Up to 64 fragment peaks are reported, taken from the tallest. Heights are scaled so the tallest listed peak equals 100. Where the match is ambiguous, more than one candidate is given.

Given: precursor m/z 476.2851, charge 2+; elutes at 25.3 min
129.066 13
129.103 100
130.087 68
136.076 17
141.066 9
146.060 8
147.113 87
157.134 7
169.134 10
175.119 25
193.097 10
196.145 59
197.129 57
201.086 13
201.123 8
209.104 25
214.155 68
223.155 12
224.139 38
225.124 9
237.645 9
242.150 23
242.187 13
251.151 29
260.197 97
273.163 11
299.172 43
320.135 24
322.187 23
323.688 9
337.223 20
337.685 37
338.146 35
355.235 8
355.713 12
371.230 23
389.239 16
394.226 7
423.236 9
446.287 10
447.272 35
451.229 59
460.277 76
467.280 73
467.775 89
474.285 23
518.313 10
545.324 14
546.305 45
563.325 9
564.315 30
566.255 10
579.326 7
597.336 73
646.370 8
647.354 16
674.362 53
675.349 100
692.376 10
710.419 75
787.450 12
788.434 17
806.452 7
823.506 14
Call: LQLEAIHK [very low, 30%] or [+57.0215]-ALLEAHLK [very low, 25%] or something unlisted [low, 45%]
Neutral mass: 950.556 Da
Annotation for the leading candidate: {"y1-H2O": 129.103, "y1-NH3": 130.087, "y1": 147.113, "a2": 214.155, "b2-H2O": 224.139, "b2-NH3": 225.124, "b2": 242.150, "y5²⁺": 299.172, "int AIH": 322.187, "b3-H2O": 337.223, "b3": 355.235, "y6²⁺": 355.713, "b7-H2O²⁺": 394.226, "int EAIH": 451.229, "prec-H2O²⁺": 467.280, "prec-NH3²⁺": 467.775, "y5-H2O": 579.326, "y5": 597.336, "y6": 710.419, "b7-H2O": 787.450, "b7-NH3": 788.434}

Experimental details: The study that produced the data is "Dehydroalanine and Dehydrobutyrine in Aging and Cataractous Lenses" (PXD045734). Biological source: Homo sapiens. Experimental condition: material: lens fiber cells; extract: urea-insoluble fraction. Proteolysis was carried out with trypsin. The fragmentation method was HCD, and the measurements were made on Q Exactive.